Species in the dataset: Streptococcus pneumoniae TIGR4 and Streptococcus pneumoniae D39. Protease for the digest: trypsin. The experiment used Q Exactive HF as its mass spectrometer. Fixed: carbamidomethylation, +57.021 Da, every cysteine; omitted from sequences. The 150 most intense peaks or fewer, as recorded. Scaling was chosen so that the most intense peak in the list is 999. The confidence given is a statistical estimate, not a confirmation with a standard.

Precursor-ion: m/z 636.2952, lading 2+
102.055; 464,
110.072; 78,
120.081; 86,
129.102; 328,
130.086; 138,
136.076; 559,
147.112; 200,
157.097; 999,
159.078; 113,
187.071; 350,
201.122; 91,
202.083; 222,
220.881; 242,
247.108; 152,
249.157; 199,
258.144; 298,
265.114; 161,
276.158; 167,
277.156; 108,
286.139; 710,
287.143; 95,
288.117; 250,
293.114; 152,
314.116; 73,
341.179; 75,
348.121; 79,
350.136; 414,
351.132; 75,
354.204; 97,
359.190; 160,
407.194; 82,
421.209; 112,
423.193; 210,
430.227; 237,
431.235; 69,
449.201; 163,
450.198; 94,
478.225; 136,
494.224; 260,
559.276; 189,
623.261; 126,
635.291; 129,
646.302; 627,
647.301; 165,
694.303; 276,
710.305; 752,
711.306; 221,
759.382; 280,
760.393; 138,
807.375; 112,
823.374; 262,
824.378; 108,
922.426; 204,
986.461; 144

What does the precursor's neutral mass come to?
Multiplying (m/z − 1.00728) by 2 gives a neutral mass of 1270.576 Da.

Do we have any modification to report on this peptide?
Yep: oxidation on M9.

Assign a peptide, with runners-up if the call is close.
VGEYISEAM[+15.9949]EK
How sure: 99%

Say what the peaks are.
102.055 immonium E, 129.102 a2, 130.086 y1-NH3, 136.076 immonium Y, 147.112 y1, 157.097 b2, 159.078 internal-GE-CO, 187.071 internal-GE, 201.122 internal-IS, 249.157 internal-YI-CO, 258.144 a3, 276.158 y2, 277.156 internal-YI, 286.139 b3, 287.143 b3 iso1, 288.117 internal-SEA, 293.114 internal-EY, 348.121 internal-EAM[+15.9949], 350.136 internal-GEY, 359.190 y3-CH4SO, 421.209 a4, 423.193 y3, 430.227 y4-CH4SO, 431.235 y4-CH4SO iso1, 449.201 b4, 494.224 y4, 623.261 y5, 646.302 y6-CH4SO, 647.301 y6-CH4SO iso1, 710.305 y6, 711.306 y6 iso1, 759.382 y7-CH4SO, 823.374 y7, 824.378 y7 iso1, 986.461 y8

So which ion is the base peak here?
m/z 157.097: b2, the first 2 residues (VG), charge 1+.